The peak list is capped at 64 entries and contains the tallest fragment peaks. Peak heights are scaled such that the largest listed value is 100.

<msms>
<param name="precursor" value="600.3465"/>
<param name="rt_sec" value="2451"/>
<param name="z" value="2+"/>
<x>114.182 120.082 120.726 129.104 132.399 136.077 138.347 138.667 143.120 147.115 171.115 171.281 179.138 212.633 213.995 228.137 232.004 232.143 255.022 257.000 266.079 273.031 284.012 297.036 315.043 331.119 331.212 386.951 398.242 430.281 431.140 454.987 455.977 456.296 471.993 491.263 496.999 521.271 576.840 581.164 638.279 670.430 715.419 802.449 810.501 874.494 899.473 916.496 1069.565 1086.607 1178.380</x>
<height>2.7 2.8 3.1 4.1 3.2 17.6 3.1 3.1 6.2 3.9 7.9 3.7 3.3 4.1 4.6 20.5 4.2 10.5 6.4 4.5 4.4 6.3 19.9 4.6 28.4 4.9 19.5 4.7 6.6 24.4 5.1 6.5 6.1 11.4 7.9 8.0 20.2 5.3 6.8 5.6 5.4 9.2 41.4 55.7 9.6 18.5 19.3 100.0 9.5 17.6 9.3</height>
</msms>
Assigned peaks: 232.143 (y2 +GR) | 331.212 (y3 +V) | 430.281 (y4 +V) | 715.419 (y7 +DGL) | 802.449 (y8 +S) | 916.496 (y9 +N) | 1086.607 (y11 +GI) | 171.115 (b2 +LG) | 398.242 (b4 +IN) | 899.473 (y9-NH3) | 1069.565 (y11-NH3) | 143.120 (a2) | 228.137 (int. IN)
Peptide: LGINSDGLVVGR
Estimated probability: 0.99
Mods: none | Share of listed intensity explained: 55% | Protein match: Protein FRG1 (FRG1, Q14331) | Species: Homo sapiens | Precursor neutral mass: 1198.678 Da

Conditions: The analysed material came from Homo sapiens. The spectra were recorded with HCD fragmentation.